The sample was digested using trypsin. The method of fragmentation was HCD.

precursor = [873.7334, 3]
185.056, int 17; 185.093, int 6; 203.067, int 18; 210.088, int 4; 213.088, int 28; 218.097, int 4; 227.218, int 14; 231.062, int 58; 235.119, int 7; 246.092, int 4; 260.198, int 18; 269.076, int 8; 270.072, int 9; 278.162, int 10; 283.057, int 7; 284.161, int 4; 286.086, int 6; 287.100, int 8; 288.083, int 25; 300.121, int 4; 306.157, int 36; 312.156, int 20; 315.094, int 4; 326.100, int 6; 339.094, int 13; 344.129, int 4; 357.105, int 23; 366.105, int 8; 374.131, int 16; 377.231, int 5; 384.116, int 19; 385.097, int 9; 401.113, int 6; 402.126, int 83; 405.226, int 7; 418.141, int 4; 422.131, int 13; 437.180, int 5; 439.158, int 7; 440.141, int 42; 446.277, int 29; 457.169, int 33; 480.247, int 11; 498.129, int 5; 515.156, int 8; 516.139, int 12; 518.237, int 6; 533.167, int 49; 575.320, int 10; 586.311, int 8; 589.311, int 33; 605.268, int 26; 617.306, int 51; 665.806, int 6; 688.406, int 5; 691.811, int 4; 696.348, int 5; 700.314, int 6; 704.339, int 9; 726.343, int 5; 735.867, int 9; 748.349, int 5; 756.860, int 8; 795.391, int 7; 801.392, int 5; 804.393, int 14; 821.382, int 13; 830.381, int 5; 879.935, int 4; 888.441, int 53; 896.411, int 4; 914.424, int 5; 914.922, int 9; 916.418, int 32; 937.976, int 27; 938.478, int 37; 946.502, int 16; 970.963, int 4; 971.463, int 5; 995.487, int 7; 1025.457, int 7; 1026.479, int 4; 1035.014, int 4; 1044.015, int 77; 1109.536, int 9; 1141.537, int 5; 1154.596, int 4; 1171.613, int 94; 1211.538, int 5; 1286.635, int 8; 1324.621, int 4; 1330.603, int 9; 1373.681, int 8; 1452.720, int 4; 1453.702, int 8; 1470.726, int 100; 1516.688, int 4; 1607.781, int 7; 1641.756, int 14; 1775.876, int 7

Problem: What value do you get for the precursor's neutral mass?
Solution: Subtract 1.00728 from the m/z and multiply the result by 3: 2618.178 Da.

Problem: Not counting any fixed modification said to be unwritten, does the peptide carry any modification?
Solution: No, nothing to report.

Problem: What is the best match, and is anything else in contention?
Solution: DDGNMPDVPAHPSDPQGSNLEWLK
Probability correct: 99%
Other possibilities: n/a

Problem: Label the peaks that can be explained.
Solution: int(PS) 185.093, a2 203.067, int(PD) 213.088, int(NM-CO) 218.097, b2 231.062, int(HP) 235.119, int(NM) 246.092, y2 260.198, b3-H2O 270.072, int(DGN) 287.100, b3 288.083, int(PSD) 300.121, int(PAH) 306.157, int(PDV) 312.156, int(MPD) 344.129, a4 374.131, b4-H2O 384.116, b4-NH3 385.097, b4 402.126, int(VPAH) 405.226, int(DGNM) 418.141, int(HPSD) 437.180, y3 446.277, int(PDVPA) 480.247, b5-H2O 515.156, b5-NH3 516.139, b5 533.167, y4 575.320, y10²⁺ 586.311, int(PAHPSD) 605.268, int(PDVPAH) 617.306, y5 688.406, y13²⁺ 735.867, y14-H2O²⁺ 795.391, y14²⁺ 804.393, y16-NH3²⁺ 879.935, y16²⁺ 888.441, y17²⁺ 937.976, y17²⁺ M+1 938.478, y8 946.502, y18²⁺ 995.487, y19-H2O²⁺ 1035.014, y19²⁺ 1044.015, y20²⁺ 1109.536, y10-NH3 1154.596, y10 1171.613, y11 1286.635, y12 1373.681, y13-H2O 1452.720, y13-NH3 1453.702, y13 1470.726, y14 1607.781, y16 1775.876

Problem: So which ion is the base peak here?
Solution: That's y13 at m/z 1470.726, in other words the last 13 residues (PSDPQGSNLEWLK), charge 1+.

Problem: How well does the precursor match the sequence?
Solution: Expected m/z 873.7309; deviation +2.9 ppm.